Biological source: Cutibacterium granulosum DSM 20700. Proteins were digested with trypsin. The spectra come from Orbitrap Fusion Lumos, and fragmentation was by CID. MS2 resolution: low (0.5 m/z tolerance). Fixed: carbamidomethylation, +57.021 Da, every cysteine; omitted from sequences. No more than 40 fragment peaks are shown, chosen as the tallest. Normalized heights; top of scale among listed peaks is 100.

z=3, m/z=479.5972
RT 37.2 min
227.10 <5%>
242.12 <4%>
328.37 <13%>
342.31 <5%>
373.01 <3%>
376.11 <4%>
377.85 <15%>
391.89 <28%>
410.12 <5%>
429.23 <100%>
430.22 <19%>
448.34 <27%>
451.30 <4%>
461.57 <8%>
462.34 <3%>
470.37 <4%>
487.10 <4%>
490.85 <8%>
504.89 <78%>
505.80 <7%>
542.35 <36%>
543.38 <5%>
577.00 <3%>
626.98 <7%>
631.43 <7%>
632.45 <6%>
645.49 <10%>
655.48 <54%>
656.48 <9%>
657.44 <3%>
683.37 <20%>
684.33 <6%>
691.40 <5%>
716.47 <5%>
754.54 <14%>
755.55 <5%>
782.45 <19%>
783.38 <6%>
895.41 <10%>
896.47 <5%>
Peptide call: AHM[Oxidation]MPVVLLPQGK [0.50]; or AHMM[Oxidation]PVVLLPQGK [0.45]
What each peak is under the best match:
429.23 → y4
542.35 → y5
655.48 → y6
328.37 → y6++
754.54 → y7
377.85 → y7++
487.10 → b4
683.37 → b6
342.31 → b6++
782.45 → b7
391.89 → b7++
895.41 → b8
448.34 → b8++
504.89 → b9++
430.22 → y4 iso1
543.38 → y5 iso1
656.48 → y6 iso1
684.33 → b6 iso1
755.55 → y7 iso1
783.38 → b7 iso1
896.47 → b8 iso1